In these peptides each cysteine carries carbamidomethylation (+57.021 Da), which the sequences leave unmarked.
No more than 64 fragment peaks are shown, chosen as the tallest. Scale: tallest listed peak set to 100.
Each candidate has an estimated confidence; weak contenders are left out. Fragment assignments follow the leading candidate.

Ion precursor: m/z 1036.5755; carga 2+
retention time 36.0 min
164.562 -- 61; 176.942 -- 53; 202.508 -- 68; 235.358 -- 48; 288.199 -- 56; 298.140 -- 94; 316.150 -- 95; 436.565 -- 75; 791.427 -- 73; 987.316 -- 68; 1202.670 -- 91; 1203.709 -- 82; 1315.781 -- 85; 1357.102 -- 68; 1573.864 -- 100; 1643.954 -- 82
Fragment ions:
ion	m/z
y2	288.199
b3-H2O	298.140
b3	316.150
y10	1202.670
y11	1315.781
First choice: DSLIAGEALSLLVTCLQLR, probability 0.60

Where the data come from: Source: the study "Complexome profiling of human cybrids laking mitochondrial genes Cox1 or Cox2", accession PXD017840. The analysed material came from Homo sapiens. Sample conditions: run type: fraction series; strain: 143B osteosarcoma-derived cybrid; genotype: lacking mitochondrial MT-CO1 (Cox1); extract: blue-native gel slice, in-gel tryptic digest; fraction: 30. Peptides were generated by digestion with trypsin. Instrument: Q Exactive, HCD.